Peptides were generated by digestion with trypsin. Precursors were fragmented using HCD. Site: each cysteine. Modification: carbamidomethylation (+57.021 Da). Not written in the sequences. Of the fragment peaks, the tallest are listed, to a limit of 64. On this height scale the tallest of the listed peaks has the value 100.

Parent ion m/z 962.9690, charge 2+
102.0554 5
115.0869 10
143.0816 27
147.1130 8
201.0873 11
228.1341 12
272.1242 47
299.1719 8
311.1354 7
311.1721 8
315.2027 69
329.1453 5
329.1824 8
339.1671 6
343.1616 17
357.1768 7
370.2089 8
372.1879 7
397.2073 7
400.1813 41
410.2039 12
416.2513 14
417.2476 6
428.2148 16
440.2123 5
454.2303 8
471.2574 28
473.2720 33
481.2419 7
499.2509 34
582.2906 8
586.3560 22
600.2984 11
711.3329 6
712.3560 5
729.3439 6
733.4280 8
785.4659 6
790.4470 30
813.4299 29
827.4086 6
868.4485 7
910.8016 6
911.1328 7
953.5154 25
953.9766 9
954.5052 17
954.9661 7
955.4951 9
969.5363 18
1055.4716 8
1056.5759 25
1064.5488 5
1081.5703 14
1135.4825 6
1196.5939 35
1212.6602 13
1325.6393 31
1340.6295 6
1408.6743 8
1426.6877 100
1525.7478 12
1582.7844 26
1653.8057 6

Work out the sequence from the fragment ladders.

Precursor m/z 962.9690, charge 2+, neutral mass 1923.923 Da.

y series | from C-terminus | start H2O + H+ (19.018):
y1 147.1130: +128.0952 = K
y3 315.2027: +168.0897 = possibly A + P
y4 416.2513: +101.0486 = T
y5 473.2720: +57.0207 = G
y6 586.3560: +113.0840 = L/I
y7 733.4280: +147.0720 = F
y8 790.4470: +57.0190 = G
y9 953.5154: +163.0684 = Y
y10 1081.5703: +128.0549 = Q
y11 1196.5939: +115.0236 = D
y12 1325.6393: +129.0454 = E
y13 1426.6877: +101.0484 = T
y14 1525.7478: +99.0601 = V
y15 1582.7844: +57.0366 = G
y16 1653.8057: +71.0213 = A
Gap between the last y ion and the whole peptide (MH+): 271.13 = possibly D + R

b ions, from the N-terminus, starting at a proton (1.007):
b2 143.0816: +142.0743 = possibly A + A
b3 272.1242: +129.0426 = E
b4 343.1616: +71.0374 = A
b5 400.1813: +57.0197 = G
b6 499.2509: +99.0696 = V
b7 600.2984: +101.0475 = T
b8 729.3439: +129.0455 = E
b ion 1135.4825: +406.1386 = a gap, left open

Reading, N- to C-terminus: (142.0743 Da)EAGVTEDQYGFLGT(168.0897 Da)K (unresolved stretches are given as masses). L stands for leucine or isoleucine, which have the same mass.

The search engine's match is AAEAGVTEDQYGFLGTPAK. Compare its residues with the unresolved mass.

142.0743 Da is AA, whose residues add up to 142.074.
168.0897 Da is PA, whose residues add up to 168.090.
The whole peptide comes to 1923.921 Da, against 1923.923 measured.

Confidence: confident
Labelled peaks: immonium E 102.0554; a2 115.0869; b2 143.0816; y1 147.1130; internal AE 201.0873; internal AGV 228.1341; b3 272.1242; y3 315.2027; internal AEAG 329.1453; internal AGVT 329.1824; b4 343.1616; internal EAGV 357.1768; a5 372.1879; b5 400.1813; y4 416.2513; a6 471.2574; y5 473.2720; b6-H2O 481.2419; b6 499.2509; b7-H2O 582.2906; y6 586.3560; b7 600.2984; b8-H2O 711.3329; b8 729.3439; y7 733.4280; y8 790.4470; y16++ 827.4086; y9 953.5154; y10-NH3 1064.5488; y10 1081.5703; b11 1135.4825; y11 1196.5939; y12 1325.6393; y13-H2O 1408.6743; y13 1426.6877; y14 1525.7478; y15 1582.7844; y16 1653.8057